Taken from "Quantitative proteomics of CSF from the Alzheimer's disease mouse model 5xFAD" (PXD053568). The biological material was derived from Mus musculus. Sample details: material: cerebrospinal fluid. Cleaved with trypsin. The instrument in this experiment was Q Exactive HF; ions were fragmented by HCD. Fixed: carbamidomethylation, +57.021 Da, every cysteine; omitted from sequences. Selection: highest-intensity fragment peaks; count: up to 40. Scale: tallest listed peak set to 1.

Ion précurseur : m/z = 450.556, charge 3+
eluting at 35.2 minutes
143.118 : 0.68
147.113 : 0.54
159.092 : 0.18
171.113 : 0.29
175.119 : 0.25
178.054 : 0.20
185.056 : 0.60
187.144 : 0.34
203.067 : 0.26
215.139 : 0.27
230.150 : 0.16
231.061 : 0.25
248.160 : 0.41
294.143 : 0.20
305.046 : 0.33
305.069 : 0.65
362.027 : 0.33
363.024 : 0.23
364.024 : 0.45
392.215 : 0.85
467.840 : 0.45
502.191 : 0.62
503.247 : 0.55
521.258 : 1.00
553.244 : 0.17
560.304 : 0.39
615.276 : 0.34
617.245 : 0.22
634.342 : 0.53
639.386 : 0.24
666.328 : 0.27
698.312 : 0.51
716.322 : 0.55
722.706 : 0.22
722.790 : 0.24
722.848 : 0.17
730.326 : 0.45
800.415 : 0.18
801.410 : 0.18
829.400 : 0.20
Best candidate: DDDRITLEGSTK
How sure: confident
Modifications: none; Chemical formula: C54H92N16O24; Share of listed intensity explained: 53%; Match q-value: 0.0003; Protein match: Sodium channel regulatory subunit beta-4 (Scn4b, Q7M729); Location: 97-108; Taxon: Mus musculus; Precursor neutral mass: 1348.646 Da
Peaks accounted for:
147.113: y1
187.144: internal IT-CO
203.067: a2
215.139: internal IT
230.150: y2-H2O
231.061: b2
248.160: y2
392.215: y4
502.191: b4
503.247: y5-H2O
521.258: y5
560.304: y10++
615.276: b5
634.342: y6
698.312: b6-H2O
716.322: b6
801.410: a7
829.400: b7